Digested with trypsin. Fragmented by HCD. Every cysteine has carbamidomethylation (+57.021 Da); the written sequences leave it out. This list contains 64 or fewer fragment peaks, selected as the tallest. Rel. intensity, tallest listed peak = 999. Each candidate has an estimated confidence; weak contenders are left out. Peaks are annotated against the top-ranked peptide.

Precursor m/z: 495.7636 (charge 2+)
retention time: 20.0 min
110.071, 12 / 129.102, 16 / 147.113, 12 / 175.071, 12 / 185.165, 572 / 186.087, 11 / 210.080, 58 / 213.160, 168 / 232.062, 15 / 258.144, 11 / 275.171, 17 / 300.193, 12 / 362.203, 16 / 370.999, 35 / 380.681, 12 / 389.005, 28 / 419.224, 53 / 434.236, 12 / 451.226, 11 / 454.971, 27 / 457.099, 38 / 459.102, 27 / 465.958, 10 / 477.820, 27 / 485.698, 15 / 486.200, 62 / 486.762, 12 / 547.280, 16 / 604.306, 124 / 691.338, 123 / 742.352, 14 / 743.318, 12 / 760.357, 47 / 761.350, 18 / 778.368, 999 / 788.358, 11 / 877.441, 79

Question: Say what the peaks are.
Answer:
147.113  y1
275.171  y2
362.203  y3
419.224  y4
547.280  y5
604.306  y6
691.338  y7
778.368  y8
877.441  y9
213.160  b2
300.193  b3
129.102  y1-H2O
258.144  y2-NH3
760.357  y8-H2O
761.350  y8-NH3
380.681  y8-H2O^2
185.165  a2
486.762  precursor-H2O^2
175.071  int SS
186.087  int GQ

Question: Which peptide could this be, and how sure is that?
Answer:
#1 LVSSGQGSQK: 0.99